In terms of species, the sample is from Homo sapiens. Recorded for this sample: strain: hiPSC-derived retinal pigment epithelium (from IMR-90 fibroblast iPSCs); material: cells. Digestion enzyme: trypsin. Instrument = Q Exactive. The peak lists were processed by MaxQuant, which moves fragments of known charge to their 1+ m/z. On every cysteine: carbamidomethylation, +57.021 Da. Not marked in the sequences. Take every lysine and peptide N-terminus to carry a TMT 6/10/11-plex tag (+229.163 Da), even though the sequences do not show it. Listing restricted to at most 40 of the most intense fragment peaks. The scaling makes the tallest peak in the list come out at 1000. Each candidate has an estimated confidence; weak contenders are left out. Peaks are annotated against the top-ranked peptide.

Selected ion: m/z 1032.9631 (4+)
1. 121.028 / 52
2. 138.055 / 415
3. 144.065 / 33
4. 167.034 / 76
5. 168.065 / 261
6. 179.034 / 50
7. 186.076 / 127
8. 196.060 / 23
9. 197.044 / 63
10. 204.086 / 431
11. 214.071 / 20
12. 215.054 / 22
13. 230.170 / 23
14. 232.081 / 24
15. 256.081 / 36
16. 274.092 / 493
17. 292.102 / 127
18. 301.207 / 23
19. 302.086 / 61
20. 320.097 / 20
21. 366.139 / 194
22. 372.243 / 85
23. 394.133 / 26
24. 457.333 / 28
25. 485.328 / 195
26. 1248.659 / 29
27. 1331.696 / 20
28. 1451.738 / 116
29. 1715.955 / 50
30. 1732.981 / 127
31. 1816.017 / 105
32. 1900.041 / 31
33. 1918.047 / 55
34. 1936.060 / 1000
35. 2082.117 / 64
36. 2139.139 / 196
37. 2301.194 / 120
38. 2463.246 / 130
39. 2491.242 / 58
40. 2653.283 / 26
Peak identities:
ion	m/z
y10	1248.66
b1	301.21
b2	372.24
b3	485.33
a3	457.33
HexNAc fragment oxonium	138.06
HexNAc fragment oxonium	144.07
HexNAc-2H2O oxonium	168.07
HexNAc-H2O oxonium	186.08
HexNAc oxonium	204.09
HexHexNAc oxonium	366.14
Y0	1732.98
Y1	1936.06
Y2	2139.14
Y3	2301.19
Y4	2463.25
whole tag	230.17
Likeliest peptide: AAIPSALDTNSSK with an N-glycan of about 2394 Da, composition not settled, taking the precursor as the M+2 isotope peak
Probability: 90%